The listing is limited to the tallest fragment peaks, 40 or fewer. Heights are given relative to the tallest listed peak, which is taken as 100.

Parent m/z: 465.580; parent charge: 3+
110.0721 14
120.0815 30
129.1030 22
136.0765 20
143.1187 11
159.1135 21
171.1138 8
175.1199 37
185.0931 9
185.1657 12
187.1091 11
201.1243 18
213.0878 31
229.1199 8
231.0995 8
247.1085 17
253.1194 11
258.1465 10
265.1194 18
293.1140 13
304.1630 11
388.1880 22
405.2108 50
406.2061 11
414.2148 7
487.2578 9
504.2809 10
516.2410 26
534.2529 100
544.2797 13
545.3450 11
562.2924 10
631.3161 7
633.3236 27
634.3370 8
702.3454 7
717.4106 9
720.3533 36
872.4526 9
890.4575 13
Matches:
  EYIVGLSVETER [near certain]
Modifications: none | Matched intensity: 75% | Cleavages seen: 9 of 11 | Taxon: Homo sapiens | Observed mass: 1393.718 Da | Order taken from the database: E1-Y2, I3-V4
Assigned peaks:
- y1, 175.1199
- y2, 304.1630
- y3, 405.2108
- y4, 534.2529
- y5, 633.3236
- y6, 720.3533
- y8, 890.4575
- b2, 293.1140
- b5, 562.2924
- y4-H2O, 516.2410
- y6-H2O, 702.3454
- y8-H2O, 872.4526
- b3-H2O, 388.1880
- b4-H2O, 487.2578
- b5-H2O, 544.2797
- a2, 265.1194
- internal GL-CO, 143.1187
- internal SV-CO, 159.1135
- internal GL, 171.1138
- internal SV, 187.1091
- internal LS, 201.1243
- internal ET-H2O, 213.0878
- internal VE, 229.1199
- internal ET, 231.0995
- internal GLS, 258.1465
- immonium Y, 136.0765

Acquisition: Sample from Homo sapiens. Protease: trypsin. How were the ions fragmented? By HCD.